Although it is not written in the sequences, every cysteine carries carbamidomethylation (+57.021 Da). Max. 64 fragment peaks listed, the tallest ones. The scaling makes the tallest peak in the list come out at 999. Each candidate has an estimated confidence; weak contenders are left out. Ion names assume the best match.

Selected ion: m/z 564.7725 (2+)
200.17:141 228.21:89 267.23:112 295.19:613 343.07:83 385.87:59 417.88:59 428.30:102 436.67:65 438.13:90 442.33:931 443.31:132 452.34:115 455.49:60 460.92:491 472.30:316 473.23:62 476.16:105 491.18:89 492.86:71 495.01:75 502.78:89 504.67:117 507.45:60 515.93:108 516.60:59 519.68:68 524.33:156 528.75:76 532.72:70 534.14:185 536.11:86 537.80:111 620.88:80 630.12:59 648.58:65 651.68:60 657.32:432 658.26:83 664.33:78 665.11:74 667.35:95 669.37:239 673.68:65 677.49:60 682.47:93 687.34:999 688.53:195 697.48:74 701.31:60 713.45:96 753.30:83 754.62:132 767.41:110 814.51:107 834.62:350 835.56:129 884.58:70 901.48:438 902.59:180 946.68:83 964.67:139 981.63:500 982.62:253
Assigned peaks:
y2 +FE: 295.19
y3 +F: 442.33
y5 +SQ: 657.32
y7 +PF: 901.48
b2 +NL: 228.21
b4 +PF: 472.30
b6 +SQ: 687.34
b7 +F: 834.62
b8 +F: 981.63
b6-H2O: 669.37
a2: 200.17
y3 M+1: 443.31
b4 M+1: 473.23
y5 M+1: 658.26
b6 M+1: 688.53
b7 M+1: 835.56
y7 M+1: 902.59
b8 M+1: 982.62
Proposed peptides:
#1 NLPFSQFFE 0.99
Modifications: none; Calculated mass: 1127.5288 Da; Precursor error: +1.5 ppm; Bonds covered: 5 of 8; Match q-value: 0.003; Taxon: Mesomycoplasma hyopneumoniae; Observed mass: 1127.530 Da

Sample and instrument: Species listed for the study: Mesomycoplasma hyopneumoniae 232 and Mycoplasma feriruminatoris. The sample: strain: 232; material: cells; medium: Hayflick medium without glucose with 0.5% sodium pyruvate; time: 48 h growth. For digestion, trypsin was used. Measured on LTQ Orbitrap Velos (CID). Low-resolution MS/MS; allow 0.5 m/z on fragment masses.